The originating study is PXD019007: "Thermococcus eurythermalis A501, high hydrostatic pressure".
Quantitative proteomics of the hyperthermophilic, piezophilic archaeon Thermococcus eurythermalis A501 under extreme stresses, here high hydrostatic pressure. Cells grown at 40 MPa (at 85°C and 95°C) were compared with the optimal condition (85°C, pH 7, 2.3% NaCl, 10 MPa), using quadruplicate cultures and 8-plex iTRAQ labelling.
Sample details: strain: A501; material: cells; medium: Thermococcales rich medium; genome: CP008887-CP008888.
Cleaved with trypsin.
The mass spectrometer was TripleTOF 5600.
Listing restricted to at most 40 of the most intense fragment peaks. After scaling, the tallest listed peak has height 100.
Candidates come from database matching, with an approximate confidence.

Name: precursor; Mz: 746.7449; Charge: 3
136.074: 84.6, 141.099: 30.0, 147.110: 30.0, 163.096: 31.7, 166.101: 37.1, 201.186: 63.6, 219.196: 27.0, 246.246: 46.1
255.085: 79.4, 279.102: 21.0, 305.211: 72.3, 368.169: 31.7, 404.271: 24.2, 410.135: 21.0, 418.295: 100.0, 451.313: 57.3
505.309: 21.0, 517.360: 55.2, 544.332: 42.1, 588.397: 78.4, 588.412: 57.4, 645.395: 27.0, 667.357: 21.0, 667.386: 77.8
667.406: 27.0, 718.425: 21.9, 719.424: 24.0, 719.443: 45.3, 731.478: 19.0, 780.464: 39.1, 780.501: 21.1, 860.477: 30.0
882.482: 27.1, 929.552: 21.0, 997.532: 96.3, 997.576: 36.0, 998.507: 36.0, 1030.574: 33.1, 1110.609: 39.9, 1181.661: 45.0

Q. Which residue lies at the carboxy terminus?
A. Lysine (K).

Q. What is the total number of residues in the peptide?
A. The peptide has 14 residues.

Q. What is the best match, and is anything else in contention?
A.
1. (+304.21)-IVAMYDIANYISEK(+304.21) (0.99)

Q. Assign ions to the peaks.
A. b1 = 418.295, b6 = 997.532, imm. Y = 136.074, b3 = 588.397, y3 = 667.386, intact tag = 305.211, y1 = 451.313, b2 = 517.360, b4 = 719.443, b8 = 1181.661, b7 = 1110.609, y4 = 780.464, b5 = 882.482, int(MYD) = 410.135

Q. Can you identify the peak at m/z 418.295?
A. The peak at m/z 418.295 comes from b1, that is, the first residue (I), charge 1+.

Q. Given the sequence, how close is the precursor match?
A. Theory gives m/z 746.7482; the error is then -4.4 ppm.

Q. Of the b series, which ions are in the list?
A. b1, b2, b3, b4, b5, b6, b7 and b8.

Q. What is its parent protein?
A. UPF0173 metal-dependent hydrolase TEU_00485 (TEU_00485, A0A097QR27), residues 68 to 81.